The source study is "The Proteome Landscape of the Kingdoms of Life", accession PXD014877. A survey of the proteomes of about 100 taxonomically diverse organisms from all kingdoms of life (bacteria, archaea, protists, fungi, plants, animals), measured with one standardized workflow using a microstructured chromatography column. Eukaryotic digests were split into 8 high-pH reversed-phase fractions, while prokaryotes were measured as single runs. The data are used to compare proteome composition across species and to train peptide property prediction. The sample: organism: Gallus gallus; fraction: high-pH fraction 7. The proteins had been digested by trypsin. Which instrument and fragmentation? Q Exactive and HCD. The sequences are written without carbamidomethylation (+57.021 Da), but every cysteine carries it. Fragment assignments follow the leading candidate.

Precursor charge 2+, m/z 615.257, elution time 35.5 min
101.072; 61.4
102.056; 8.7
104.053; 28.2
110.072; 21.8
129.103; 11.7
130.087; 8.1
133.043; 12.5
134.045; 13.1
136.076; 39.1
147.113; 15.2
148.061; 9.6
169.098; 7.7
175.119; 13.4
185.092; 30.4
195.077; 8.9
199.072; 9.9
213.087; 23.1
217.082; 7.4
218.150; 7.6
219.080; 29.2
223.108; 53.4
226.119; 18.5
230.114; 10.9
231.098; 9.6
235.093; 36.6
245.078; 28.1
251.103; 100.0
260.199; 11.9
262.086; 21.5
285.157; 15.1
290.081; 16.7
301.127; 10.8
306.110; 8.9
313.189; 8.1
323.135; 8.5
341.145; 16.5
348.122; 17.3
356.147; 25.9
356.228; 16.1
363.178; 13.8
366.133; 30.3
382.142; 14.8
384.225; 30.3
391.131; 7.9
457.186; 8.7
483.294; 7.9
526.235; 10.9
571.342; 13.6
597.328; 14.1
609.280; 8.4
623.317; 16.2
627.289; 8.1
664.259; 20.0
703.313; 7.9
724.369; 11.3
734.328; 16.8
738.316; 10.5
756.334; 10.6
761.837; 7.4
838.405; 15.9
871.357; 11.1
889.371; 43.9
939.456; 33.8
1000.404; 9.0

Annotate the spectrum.
101.072 = Imm-Q, 889.371 = y7, 136.076 = Imm-Y, 185.092 = a2, 245.078 = y2-18, 213.087 = b2, 110.072 = Imm-H, 664.259 = y5, 341.145 = b3, 363.178 = PQH internal, 134.045 = y1, 871.357 = y7-18, 756.334 = PQHYTE internal, 1000.404 = y8-17, 195.077 = b2-18, 102.056 = Imm-E, 323.135 = b3-18, 627.289 = PQHYT internal, 703.313 = b6

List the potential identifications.
DPQPQHYTED
Match confidence: 98%

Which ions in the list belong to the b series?
b2, b3 and b6.